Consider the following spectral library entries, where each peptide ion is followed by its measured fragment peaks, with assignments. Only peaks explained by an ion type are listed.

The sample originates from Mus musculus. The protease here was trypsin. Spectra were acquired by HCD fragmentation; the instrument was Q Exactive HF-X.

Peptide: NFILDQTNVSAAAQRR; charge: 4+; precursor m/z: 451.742
mz:175.12 int:100 <y(1)>
mz:234.12 int:80 <a(2)>
mz:262.12 int:34 <b(2)>
mz:336.70 int:18 <y(6)(2+)>
mz:375.20 int:40 <b(3)>
mz:380.21 int:91 <y(7)(2+)>
mz:429.75 int:40 <y(8)(2+)>
mz:486.77 int:55 <y(9)(2+)>
mz:513.28 int:16 <y(4)-17>
mz:592.82 int:17 <y(11)-17(2+)>
mz:649.83 int:19 <y(12)-18(2+)>
mz:742.39 int:18 <y(7)-17>
mz:759.42 int:10 <y(7)>
Conf.: almost certain

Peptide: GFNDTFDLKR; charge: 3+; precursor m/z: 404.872
mz:84.08 int:8 <imm(K-17)>
mz:86.10 int:100 <imm(L/I)>
mz:87.06 int:4 <imm(N)>
mz:88.04 int:3 <imm(D)>
mz:120.08 int:59 <imm(F)>
mz:175.12 int:16 <y(1)>
mz:177.10 int:33 <a(2)>
mz:303.21 int:4 <y(2)>
mz:390.22 int:4 <y(6)(2+)>
mz:531.33 int:6 <y(4)>
mz:678.39 int:15 <y(5)>
mz:779.44 int:5 <y(6)>
mz:894.48 int:1 <y(7)>
Conf.: almost certain